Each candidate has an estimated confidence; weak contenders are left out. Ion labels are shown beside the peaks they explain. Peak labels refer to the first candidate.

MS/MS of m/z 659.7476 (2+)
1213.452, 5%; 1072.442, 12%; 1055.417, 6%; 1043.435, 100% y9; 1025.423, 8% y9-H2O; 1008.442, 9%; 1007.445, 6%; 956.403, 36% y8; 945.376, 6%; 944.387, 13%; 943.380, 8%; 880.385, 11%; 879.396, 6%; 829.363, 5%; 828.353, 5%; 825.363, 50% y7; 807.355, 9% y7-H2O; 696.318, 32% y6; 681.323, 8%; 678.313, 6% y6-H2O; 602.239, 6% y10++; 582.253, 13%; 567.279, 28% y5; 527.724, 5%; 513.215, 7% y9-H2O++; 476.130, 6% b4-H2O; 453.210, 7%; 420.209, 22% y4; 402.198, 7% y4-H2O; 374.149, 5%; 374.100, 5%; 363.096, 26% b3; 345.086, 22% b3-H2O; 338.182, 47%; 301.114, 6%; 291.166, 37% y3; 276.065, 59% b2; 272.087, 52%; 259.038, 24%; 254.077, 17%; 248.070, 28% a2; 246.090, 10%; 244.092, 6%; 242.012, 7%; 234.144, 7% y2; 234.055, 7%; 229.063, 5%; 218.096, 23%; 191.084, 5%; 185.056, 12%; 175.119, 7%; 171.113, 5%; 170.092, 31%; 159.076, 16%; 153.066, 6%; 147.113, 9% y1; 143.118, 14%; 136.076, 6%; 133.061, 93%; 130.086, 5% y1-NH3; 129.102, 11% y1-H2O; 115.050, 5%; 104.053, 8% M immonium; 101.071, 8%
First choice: DC[Carbamidomethyl]SMEEFEGSK - confident, 99%
PTMs: carbamidomethylation on C2; Monoisotopic mass: 1317.4853 Da; Error: -3.5 ppm; Matched intensity: 49%; Bond coverage: 10 of 10; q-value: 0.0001; Observed mass: 1317.481 Da; Order not shown by the fragments: none
Probably mixed in: NMQDM[Oxidation]VEDYR, 2+, precursor 658.76. Ions: y1 = 175.119; b2 = 246.090; y2 = 338.182; b3 = 374.149; y3 = 453.210; y4 = 582.253; y5 = 681.323; y6 = 828.353; y7 = 943.380

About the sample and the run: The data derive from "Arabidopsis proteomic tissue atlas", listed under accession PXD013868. Material from Arabidopsis thaliana was analysed. The sample: strain: Columbia-0; genotype: wild type. Peptides were produced with trypsin as the protease. The peptide ions were fragmented by HCD; the mass spectrometer was Q Exactive HF.